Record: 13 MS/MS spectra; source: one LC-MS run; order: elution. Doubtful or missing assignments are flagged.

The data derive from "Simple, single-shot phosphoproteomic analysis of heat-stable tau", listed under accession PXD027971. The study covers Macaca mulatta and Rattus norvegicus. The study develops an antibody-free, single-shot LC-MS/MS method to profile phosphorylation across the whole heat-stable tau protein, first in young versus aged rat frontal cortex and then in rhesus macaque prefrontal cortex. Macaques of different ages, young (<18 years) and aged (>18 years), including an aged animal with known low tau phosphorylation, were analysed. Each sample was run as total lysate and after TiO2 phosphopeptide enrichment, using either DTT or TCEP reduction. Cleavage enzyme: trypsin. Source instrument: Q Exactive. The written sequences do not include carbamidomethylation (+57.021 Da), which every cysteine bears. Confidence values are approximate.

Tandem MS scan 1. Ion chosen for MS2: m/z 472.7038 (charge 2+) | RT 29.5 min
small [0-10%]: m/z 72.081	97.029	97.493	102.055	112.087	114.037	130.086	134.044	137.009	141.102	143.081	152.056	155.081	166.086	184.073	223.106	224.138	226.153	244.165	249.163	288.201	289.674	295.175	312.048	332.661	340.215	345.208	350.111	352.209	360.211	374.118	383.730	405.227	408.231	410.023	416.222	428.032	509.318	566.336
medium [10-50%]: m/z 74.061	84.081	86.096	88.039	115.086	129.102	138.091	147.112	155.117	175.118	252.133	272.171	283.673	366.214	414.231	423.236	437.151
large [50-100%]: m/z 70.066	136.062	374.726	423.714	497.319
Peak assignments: no ion series assigned
Suggested sequence: none found

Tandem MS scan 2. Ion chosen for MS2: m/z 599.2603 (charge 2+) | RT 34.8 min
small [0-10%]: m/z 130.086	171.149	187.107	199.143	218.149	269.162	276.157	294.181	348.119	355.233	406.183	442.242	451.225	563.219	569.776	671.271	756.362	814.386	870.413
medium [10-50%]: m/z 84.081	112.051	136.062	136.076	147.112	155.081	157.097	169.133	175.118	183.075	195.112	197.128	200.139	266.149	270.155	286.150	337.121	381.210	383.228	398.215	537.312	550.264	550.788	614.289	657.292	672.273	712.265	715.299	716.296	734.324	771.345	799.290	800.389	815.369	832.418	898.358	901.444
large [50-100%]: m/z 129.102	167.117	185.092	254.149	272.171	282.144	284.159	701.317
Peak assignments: no ion series assigned
Suggested sequence: unassigned

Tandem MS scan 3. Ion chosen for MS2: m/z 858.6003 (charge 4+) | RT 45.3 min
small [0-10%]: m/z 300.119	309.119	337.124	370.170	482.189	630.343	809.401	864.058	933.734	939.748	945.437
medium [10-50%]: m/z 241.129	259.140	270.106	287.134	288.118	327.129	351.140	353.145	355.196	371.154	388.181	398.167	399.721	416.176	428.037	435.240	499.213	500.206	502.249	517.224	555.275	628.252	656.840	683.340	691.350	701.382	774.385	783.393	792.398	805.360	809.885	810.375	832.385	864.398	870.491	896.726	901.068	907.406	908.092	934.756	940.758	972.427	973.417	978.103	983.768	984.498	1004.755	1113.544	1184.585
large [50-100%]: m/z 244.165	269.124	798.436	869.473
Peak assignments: no ion series assigned
Suggested sequence: none found

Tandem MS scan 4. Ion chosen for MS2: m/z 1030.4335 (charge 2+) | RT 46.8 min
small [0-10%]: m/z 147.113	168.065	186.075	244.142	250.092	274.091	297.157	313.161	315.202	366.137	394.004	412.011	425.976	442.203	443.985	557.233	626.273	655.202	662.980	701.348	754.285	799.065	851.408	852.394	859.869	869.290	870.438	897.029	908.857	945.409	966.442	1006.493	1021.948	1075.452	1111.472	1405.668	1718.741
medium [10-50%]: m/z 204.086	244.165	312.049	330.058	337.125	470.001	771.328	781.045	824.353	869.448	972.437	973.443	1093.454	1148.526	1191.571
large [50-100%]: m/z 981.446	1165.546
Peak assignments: 147.113 [y1] | 244.165 [y2] | 297.157 [internal PAQ] | 313.161 [b3-H3PO4] | 315.202 [y3] | 442.203 [b4-H3PO4] | 557.233 [b5-H3PO4] | 626.273 [internal PAQEEA] | 655.202 [b5] | 701.348 [y6] | 771.328 [b7-H3PO4] | 824.353 [b15-H3PO4++] | 859.869 [b16-H3PO4++] | 908.857 [b16++] | 981.446 [parent-H3PO4++] | 1006.493 [y9] | 1093.454 [b10-H3PO4] | 1191.571 [y11] | 1405.668 [y13] | 1718.741 [b16-H3PO4]
Suggested sequence: RS(ph)SEDVDGQHPAQEEAPK
Probability: 90%
Close rivals: none
Matched intensity: 31% | Backbone bonds with an ion: 7 of 17

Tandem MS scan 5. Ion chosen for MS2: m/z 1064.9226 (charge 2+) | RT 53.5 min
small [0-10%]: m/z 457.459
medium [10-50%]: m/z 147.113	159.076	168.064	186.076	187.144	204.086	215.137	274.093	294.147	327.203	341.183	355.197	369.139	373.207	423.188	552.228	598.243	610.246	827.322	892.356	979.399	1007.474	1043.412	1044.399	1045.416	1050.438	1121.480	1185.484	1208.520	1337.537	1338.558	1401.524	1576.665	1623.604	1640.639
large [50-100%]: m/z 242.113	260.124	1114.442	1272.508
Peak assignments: 147.113 [y1] | 159.076 [b2] | 187.144 [internal TL-CO] | 215.137 [internal TL] | 242.113 [b3-H2O] | 260.124 [b3] | 294.147 [y2] | 355.197 [b4-H2O] | 373.207 [b4] | 423.188 [y3] | 552.228 [y4] | 827.322 [y6] | 979.399 [y8-CH4SO] | 1043.412 [y8] | 1050.438 [y9-CH4SO] | 1114.442 [y9] | 1121.480 [y10-CH4SO] | 1185.484 [y10] | 1272.508 [y11] | 1401.524 [y12]
Suggested sequence: SATLS(ph)STESAASEM(ox)QEEM(ox)K
Probability: 45%
Close rivals: SATLSS(ph)TESAASEM(ox)QEEM(ox)K [40%]; SATLSST(ph)ESAASEM(ox)QEEM(ox)K [10%]
The doubt is over which residue is modified.

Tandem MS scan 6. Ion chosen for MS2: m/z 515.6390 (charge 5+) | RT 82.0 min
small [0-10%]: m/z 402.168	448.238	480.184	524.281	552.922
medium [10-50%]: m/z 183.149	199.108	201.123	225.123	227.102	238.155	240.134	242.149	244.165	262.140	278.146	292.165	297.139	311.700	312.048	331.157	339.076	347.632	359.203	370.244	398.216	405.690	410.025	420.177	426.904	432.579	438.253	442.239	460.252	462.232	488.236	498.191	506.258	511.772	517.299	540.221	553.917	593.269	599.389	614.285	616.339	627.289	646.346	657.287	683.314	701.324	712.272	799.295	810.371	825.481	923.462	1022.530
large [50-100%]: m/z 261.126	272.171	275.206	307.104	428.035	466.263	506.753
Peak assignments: 272.171 [y2] | 297.139 [b6-NH3++] | 347.632 [y6-H2O++] | 359.203 [y3] | 405.690 [b8++] | 442.239 [y4-H3PO4] | 462.232 [b9++] | 511.772 [b10++] | 540.221 [y4] | 593.269 [b6-NH3] | 614.285 [y6-H3PO4] | 701.324 [y7-H3PO4] | 712.272 [y6] | 799.295 [y7] | 810.371 [b8] | 923.462 [b9] | 1022.530 [b10]
Suggested sequence: AKTDHGAEIVYKS(ph)PVVSGDT(ph)SPR
Probability: 35%
Close rivals: AKTDHGAEIVYKS(ph)PVVSGDTS(ph)PR [35%]; AKTDHGAEIVYKS(ph)PVVS(ph)GDTSPR [10%]
The doubt is over which residue is modified.

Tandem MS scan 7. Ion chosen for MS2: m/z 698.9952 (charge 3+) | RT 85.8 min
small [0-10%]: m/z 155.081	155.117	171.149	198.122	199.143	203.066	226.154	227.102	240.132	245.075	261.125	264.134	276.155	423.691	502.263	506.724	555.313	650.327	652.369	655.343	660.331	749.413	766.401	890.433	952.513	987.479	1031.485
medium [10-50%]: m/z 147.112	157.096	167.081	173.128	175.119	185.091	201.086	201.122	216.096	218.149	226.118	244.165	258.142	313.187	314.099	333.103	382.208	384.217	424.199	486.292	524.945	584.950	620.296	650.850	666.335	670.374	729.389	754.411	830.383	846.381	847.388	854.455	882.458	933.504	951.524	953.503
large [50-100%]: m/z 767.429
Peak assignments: 147.112 [y1] | 157.096 [internal SP-CO] | 167.081 [internal SP-H2O] | 173.128 [a2] | 185.091 [internal SP] | 201.122 [b2] | 258.142 [y2-H2O] | 276.155 [y2] | 313.187 [internal PSK] | 384.217 [y7++] | 423.691 [b8-H2O++] | 486.292 [y4] | 555.313 [y5-H2O] | 652.369 [y6-H2O] | 666.335 [parent-H3PO4+++] | 670.374 [y6] | 749.413 [y7-H2O] | 766.401 [b8-H3PO4] | 767.429 [y7] | 846.381 [b8-H2O] | 847.388 [b8-H2O iso1] | 854.455 [y8] | 933.504 [y9-H2O] | 951.524 [y9]
Suggested sequence: LSPSKS(ph)PSLS(ph)PSPPSPLEK
Probability: 45%
Close rivals: LSPS(ph)KSPSLS(ph)PSPPSPLEK [10%]; LSPSKS(ph)PS(ph)LSPSPPSPLEK [10%]; LSPS(ph)KS(ph)PSLSPSPPSPLEK [10%]
The doubt is over which residue is modified.

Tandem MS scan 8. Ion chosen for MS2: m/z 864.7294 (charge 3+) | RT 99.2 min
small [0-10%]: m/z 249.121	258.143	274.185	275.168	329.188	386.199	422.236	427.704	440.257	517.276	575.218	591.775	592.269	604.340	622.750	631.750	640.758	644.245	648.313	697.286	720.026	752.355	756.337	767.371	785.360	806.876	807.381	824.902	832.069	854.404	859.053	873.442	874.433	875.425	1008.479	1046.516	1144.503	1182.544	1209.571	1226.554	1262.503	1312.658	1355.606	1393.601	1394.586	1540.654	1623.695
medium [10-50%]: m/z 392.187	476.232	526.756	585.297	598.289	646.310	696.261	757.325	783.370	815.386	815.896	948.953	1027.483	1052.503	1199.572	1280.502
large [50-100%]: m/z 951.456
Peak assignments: 249.121 [internal FT] | 274.185 [y2] | 392.187 [y6++] | 427.704 [y7++] | 476.232 [y8++] | 526.756 [y9++] | 591.775 [b12-H3PO4++] | 598.289 [b6-H3PO4] | 631.750 [b12-H2O++] | 640.758 [b12++] | 646.310 [y5] | 648.313 [b13-H3PO4++] | 696.261 [b6] | 783.370 [y6] | 832.069 [parent-H3PO4+++] | 854.404 [y7] | 859.053 [parent-NH3+++] | 948.953 [y17++] | 951.456 [y8] | 1052.503 [y9] | 1199.572 [y10] | 1262.503 [b12-H2O] | 1280.502 [b12] | 1312.658 [y11] | 1393.601 [b13] | 1540.654 [b14] | 1623.695 [b15-H2O]
Suggested sequence: TSSPRS(ph)PPSSSEIFTPAHEENVR
Probability: 45%
Close rivals: TSS(ph)PRSPPSSSEIFTPAHEENVR [30%]; TS(ph)SPRSPPSSSEIFTPAHEENVR [10%]
The doubt is over which residue is modified.

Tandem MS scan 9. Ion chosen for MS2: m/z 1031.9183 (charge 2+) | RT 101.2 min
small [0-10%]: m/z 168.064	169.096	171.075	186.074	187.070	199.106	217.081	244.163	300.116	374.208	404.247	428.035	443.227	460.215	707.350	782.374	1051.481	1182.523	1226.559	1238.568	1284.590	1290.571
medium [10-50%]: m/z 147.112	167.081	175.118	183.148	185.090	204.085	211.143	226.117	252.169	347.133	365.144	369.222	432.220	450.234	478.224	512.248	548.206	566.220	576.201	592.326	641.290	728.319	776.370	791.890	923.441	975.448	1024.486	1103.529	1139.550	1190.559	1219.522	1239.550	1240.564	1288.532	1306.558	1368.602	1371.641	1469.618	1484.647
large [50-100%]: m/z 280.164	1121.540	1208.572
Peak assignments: 147.112 [y1] | 217.081 [b2] | 374.208 [internal PLY] | 404.247 [y4] | 576.201 [b5-H2O] | 592.326 [y6] | 707.350 [y7] | 776.370 [y8-H3PO4] | 923.441 [y9-H3PO4] | 1024.486 [y10-H3PO4] | 1121.540 [y11-H3PO4] | 1208.572 [y12-H3PO4] | 1219.522 [y11] | 1288.532 [y12-H2O] | 1306.558 [y12] | 1371.641 [y13-H3PO4] | 1469.618 [y13]
Suggested sequence: ESS(ph)PLYSPTFS(ph)DSTSAVK
Probability: 95%
Close rivals: none
Matched intensity: 39% | Backbone bonds with an ion: 8 of 17

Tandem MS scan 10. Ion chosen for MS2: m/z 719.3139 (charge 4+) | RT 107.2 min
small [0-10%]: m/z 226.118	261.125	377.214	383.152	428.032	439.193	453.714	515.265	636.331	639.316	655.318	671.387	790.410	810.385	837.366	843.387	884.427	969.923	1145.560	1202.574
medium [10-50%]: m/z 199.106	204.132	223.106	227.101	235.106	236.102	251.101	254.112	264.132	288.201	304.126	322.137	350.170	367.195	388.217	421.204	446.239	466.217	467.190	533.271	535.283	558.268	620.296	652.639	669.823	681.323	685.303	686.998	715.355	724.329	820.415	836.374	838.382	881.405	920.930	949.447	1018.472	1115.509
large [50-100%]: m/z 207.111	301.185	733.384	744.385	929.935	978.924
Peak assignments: 204.132 [y2] | 207.111 [a2] | 235.106 [b2] | 301.185 [y3] | 304.126 [b3-H2O] | 322.137 [b3] | 350.170 [internal SYV] | 367.195 [y7++] | 388.217 [y4] | 421.204 [internal SYVA] | 467.190 [b4-H2O] | 535.283 [y5] | 558.268 [y11-H3PO4++] | 636.331 [y6] | 724.329 [b7-H2O] | 733.384 [y7] | 820.415 [y8] | 949.447 [y9] | 1018.472 [y10-H3PO4] | 1202.574 [y12-H3PO4]
Suggested sequence: AYSYVASSS(ph)PPLSPSSPS(ph)ESPTFSPGK
Probability: 30%
Close rivals: AYSYVASSSPPLS(ph)PSSPS(ph)ESPTFSPGK [15%]; AYSYVAS(ph)SSPPLSPSSPS(ph)ESPTFSPGK [10%]; AYSYVASSSPPLSPSS(ph)PS(ph)ESPTFSPGK [5%]
The doubt is over which residue is modified.

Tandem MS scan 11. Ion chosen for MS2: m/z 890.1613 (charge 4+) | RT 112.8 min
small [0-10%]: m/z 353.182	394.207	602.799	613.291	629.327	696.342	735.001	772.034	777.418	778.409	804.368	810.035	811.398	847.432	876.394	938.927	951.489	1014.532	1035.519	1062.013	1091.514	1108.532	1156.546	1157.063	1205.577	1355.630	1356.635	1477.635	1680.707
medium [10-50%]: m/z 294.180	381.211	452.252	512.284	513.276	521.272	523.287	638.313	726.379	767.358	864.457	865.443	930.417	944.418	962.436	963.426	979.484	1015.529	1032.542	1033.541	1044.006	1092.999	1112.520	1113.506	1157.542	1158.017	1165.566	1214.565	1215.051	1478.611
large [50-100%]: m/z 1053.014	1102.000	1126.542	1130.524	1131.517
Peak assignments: 294.180 [y2] | 353.182 [internal PPAS] | 381.211 [y3] | 394.207 [internal PAPQ] | 452.252 [y4] | 512.284 [b5-H3PO4] | 521.272 [internal PPASPA] | 523.287 [y5] | 613.291 [internal PTEER] | 629.327 [b13-H3PO4++] | 638.313 [y6] | 726.379 [internal PTEERL] | 735.001 [y19+++] | 767.358 [y7] | 777.418 [b8-H3PO4] | 804.368 [b7] | 810.035 [y21+++] | 864.457 [b9-H3PO4] | 930.417 [y8] | 944.418 [b9-H2O] | 962.436 [b9] | 1032.542 [b11-H3PO4] | 1033.541 [b11-H3PO4 iso1] | 1053.014 [y19-H3PO4++] | 1092.999 [y19-H2O++] | 1102.000 [y19++] | 1108.532 [y10-H2O] | 1112.520 [b11-H2O] | 1113.506 [b11-NH3] | 1126.542 [y10] | 1130.524 [b11] | 1165.566 [y21-H3PO4++] | 1214.565 [y21++] | 1355.630 [b13] | 1356.635 [b13 iso1] | 1477.635 [y13]
Suggested sequence: AKTQT(ph)PPASPAPQPTEERLPSS(ph)PVYEDAASFK
Probability: 60%
Close rivals: AKTQT(ph)PPASPAPQPTEERLPS(ph)SPVYEDAASFK [10%]; AKTQTPPAS(ph)PAPQPTEERLPSS(ph)PVYEDAASFK [10%]; AKT(ph)QTPPASPAPQPTEERLPSS(ph)PVYEDAASFK [5%]
The doubt is over which residue is modified.

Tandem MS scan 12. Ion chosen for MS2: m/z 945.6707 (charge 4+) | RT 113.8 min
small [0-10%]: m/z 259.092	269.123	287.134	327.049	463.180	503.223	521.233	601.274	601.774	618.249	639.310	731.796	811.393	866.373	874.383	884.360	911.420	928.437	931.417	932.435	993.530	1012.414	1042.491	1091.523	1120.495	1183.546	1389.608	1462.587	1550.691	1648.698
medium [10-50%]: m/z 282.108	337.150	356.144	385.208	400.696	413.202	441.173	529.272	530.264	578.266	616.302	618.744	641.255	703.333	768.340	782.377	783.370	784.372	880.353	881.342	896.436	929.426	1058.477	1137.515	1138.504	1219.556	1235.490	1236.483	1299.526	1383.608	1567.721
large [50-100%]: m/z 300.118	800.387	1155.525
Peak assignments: 259.092 [internal EE] | 282.108 [internal PSD-H2O] | 287.134 [y2-NH3] | 300.118 [internal PSD] | 337.150 [b3-H2O] | 356.144 [internal PEE] | 400.696 [y7++] | 413.202 [internal PSDL] | 463.180 [internal YPSD] | 521.233 [b5-H3PO4] | 529.272 [y4] | 578.266 [y10++] | 616.302 [y5] | 703.333 [y6] | 782.377 [y7-H2O] | 783.370 [y7-NH3] | 784.372 [y14++] | 800.387 [y7] | 884.360 [b8] | 911.420 [y8-H2O] | 929.426 [y8] | 1012.414 [b9] | 1058.477 [y9] | 1137.515 [y10-H2O] | 1138.504 [y10-NH3] | 1155.525 [y10] | 1299.526 [b12] | 1462.587 [b13] | 1550.691 [y14-NH3] | 1567.721 [y14]
Suggested sequence: EPQPS(ph)PPAQETGYSTLAQSYPSDLPEEPSSPQER
Probability: 80%
Close rivals: EPQPSPPAQETGY(ph)STLAQSYPSDLPEEPSSPQER [5%]
The doubt is over which residue is modified.

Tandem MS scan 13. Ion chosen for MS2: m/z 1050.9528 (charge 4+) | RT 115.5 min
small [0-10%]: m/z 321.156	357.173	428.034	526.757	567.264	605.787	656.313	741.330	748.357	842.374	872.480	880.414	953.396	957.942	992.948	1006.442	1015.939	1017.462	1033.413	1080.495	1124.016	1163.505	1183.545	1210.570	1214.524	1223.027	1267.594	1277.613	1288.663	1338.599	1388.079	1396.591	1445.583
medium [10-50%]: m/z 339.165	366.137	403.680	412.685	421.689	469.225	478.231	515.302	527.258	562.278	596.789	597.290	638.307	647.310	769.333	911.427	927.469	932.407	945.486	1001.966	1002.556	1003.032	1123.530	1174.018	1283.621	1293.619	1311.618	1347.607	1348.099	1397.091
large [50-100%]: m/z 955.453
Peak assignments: 357.173 [internal PAST] | 412.685 [b8-H2O++] | 421.689 [b8++] | 469.225 [b9-H2O++] | 478.231 [b9++] | 515.302 [y4] | 526.757 [b10++] | 562.278 [b11++] | 567.264 [b5] | 596.789 [b12-H2O++] | 597.290 [b12-NH3++] | 605.787 [b12++] | 647.310 [b13-H2O++] | 656.313 [b13++] | 741.330 [b7] | 748.357 [b15++] | 769.333 [y6] | 842.374 [b8] | 880.414 [b17++] | 953.396 [y8-H2O] | 955.453 [b9] | 1006.442 [y18-H2O++] | 1123.530 [b11] | 1210.570 [b12] | 1223.027 [y23-H3PO4++] | 1283.621 [a13] | 1293.619 [b13-H2O] | 1311.618 [b13] | 1396.591 [y26-H3PO4++] | 1445.583 [y26++]
Suggested sequence: SRGEHSSTLPASTPSYTS(ph)GTSPTSLSSLEEDSDSS(ph)PSRR
Probability: 20%
Close rivals: SRGEHSSTLPASTPSYTSGTS(ph)PTSLSSLEEDSDS(ph)SPSRR [15%]; SRGEHSSTLPASTPSYTS(ph)GTS(ph)PTSLSSLEEDSDSSPSRR [5%]; SRGEHSSTLPASTPSYTSGTSPTSLSSLEEDSDS(ph)S(ph)PSRR [5%]
The doubt is over which residue is modified.